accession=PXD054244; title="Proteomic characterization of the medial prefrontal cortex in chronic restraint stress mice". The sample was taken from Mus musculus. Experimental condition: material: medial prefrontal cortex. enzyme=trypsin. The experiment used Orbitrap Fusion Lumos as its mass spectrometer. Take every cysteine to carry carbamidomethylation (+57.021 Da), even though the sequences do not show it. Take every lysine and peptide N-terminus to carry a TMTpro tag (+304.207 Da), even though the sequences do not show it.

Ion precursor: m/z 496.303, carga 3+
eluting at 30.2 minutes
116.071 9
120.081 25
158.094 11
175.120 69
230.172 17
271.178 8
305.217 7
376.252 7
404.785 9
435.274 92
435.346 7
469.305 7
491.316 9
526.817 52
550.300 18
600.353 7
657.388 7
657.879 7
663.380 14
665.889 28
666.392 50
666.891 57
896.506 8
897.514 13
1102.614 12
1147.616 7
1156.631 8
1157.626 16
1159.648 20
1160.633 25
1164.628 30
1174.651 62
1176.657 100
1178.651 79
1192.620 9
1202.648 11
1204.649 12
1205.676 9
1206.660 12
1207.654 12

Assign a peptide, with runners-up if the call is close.
AKEDFLR - 0.99

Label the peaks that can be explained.
imm. F: 120.081
y1-17: 158.094
y1: 175.120
y2-17: 271.178
intact tag: 305.217
b1: 376.252
b2^2+: 404.785
y3: 435.274
b3^2+: 469.305
b4^2+: 526.817
y4: 550.300
b5^2+: 600.353